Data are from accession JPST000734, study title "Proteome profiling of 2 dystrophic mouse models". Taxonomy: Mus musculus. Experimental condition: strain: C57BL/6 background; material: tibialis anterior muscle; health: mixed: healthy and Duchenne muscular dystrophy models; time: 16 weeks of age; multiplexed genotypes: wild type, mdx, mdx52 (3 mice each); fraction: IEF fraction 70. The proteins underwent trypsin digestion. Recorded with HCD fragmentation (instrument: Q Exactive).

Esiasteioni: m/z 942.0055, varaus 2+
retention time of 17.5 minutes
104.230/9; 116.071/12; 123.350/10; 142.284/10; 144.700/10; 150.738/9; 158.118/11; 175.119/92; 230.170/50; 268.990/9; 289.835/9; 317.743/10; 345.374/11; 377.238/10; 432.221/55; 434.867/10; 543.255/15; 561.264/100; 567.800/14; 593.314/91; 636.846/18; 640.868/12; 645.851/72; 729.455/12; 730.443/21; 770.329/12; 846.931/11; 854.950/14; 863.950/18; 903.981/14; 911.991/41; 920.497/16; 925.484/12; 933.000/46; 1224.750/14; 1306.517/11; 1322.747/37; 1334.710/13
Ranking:
* (tmt)-FTDTRK(tmt)DEQER, probability 95%
Molecular formula: C74[13C]8H133N21[15N]2O27; Calculated mass: 1881.9950 Da; Error: +0.7 ppm; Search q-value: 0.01; Organism: Mus musculus; Order not shown by the fragments: T2-D3, T4-D7, Q9-E10
Assigned peaks: 561.26 [y(4)+], 175.12 [y(1)+], 593.31 [b(3)+], 645.85 [y(8)++], 432.22 [y(3)+], 230.17 [cleaved tag], 933.00 [parent-H2O++], 1322.75 [b(7)+], 730.44 [int. DTRK(tmt)], 636.85 [y(8)-H2O++], 543.26 [y(4)-H2O+], 854.95 [b(10)++], 377.24 [b(1)+]